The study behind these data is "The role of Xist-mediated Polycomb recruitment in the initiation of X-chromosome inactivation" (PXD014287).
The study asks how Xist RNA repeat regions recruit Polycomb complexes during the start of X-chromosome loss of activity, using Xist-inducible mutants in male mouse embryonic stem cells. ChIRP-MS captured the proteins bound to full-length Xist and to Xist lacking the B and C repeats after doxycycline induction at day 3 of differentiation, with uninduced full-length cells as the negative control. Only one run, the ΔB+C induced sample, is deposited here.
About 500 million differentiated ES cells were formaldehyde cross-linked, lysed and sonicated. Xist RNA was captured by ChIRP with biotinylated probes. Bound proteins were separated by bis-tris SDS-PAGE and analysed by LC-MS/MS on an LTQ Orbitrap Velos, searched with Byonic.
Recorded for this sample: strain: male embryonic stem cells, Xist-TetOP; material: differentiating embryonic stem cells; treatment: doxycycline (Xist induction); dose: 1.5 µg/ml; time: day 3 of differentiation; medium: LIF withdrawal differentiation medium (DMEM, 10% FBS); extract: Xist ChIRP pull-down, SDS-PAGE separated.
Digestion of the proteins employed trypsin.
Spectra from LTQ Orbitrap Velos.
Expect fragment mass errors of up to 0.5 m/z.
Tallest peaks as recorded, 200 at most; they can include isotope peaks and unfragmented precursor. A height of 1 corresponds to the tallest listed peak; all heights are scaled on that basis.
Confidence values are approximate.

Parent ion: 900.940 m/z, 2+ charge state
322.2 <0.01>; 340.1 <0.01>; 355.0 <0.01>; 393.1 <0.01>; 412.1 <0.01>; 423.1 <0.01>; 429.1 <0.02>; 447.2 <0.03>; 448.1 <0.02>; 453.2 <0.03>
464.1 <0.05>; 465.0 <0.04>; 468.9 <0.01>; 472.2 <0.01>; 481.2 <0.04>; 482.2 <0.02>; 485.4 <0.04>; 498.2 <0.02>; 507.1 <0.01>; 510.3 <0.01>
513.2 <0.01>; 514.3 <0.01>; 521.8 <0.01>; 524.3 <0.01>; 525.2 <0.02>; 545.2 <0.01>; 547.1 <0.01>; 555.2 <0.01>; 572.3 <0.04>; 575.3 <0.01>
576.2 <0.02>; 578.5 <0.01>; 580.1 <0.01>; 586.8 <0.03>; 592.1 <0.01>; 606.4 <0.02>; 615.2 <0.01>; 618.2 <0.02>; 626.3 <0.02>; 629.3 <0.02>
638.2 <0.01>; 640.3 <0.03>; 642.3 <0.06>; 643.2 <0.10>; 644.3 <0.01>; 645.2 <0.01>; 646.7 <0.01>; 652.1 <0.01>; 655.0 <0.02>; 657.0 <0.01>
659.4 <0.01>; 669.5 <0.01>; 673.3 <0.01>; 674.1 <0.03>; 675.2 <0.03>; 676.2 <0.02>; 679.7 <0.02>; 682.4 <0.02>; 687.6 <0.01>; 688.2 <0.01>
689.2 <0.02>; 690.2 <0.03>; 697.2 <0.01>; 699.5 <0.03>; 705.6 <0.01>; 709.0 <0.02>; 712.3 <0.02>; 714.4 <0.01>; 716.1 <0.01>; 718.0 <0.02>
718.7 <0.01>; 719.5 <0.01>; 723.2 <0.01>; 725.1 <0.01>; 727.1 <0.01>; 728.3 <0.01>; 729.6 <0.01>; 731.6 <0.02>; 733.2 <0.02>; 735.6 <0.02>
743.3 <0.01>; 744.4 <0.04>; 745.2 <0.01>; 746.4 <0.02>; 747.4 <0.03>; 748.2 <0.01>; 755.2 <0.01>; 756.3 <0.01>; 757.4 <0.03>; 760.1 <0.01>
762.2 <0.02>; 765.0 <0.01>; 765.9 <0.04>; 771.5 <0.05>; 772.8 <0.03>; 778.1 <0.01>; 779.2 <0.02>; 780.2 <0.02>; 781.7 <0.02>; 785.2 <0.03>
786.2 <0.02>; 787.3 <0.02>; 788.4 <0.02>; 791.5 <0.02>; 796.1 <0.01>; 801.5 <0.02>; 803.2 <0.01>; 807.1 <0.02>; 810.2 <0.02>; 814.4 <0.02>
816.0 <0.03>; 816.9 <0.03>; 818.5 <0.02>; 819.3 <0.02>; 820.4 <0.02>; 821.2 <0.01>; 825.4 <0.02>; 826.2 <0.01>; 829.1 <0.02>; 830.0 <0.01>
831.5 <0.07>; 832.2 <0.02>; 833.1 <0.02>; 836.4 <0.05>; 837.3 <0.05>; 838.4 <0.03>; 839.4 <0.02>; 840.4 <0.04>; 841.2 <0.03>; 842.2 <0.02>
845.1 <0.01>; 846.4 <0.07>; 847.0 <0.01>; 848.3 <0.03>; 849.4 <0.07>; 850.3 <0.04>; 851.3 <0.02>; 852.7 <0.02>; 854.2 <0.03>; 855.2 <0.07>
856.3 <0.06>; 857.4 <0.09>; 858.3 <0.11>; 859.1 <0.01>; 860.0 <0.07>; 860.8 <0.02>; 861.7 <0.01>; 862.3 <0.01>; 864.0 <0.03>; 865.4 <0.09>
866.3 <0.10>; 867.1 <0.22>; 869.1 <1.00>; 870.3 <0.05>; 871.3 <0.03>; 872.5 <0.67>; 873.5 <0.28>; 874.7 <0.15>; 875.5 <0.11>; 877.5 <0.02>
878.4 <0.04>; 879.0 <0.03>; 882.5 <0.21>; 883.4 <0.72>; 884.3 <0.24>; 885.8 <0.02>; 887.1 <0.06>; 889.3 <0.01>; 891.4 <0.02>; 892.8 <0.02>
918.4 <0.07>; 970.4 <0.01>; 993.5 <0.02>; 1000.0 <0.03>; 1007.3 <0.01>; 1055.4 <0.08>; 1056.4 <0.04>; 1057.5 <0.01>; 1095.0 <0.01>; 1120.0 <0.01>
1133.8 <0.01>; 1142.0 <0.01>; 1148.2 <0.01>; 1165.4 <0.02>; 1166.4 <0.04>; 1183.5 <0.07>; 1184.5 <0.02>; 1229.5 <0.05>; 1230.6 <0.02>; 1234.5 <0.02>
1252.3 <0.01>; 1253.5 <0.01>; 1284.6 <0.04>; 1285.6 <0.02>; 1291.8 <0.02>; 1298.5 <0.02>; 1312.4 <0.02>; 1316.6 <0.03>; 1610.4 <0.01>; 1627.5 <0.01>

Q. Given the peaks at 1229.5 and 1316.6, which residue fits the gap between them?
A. The interval measures 87.1 and matches serine (S), residue mass 87.0.

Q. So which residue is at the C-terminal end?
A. Arginine (R).

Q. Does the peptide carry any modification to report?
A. Yes. Present: oxidation on M5.

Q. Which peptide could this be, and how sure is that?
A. AGAGM[Oxidation]ITQHSSTASPVNR [very strong]

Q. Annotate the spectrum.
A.
485.4	y4
572.3	y5
643.2	y6
644.3	y6 M+1
744.4	y7
746.4	b8
831.5	y8
865.4	b9-H2O or y17++
866.3	b9-NH3
883.4	b9
884.3	b9 M+1
918.4	y9
1055.4	y10
1056.4	y10 M+1
1166.4	y11-NH3
1183.5	y11
1184.5	y11 M+1
1229.5	b13
1230.6	b13 M+1
1284.6	y12
1285.6	y12 M+1
1316.6	b14

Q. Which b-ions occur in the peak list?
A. b8, b9, b13 and b14.

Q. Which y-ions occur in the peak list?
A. y4, y5, y6, y7, y8, y9, y10, y11 and y12.

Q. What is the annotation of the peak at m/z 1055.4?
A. The identity of the m/z 1055.4 peak is y10: the last 10 residues (HSSTASPVNR), charge 1+.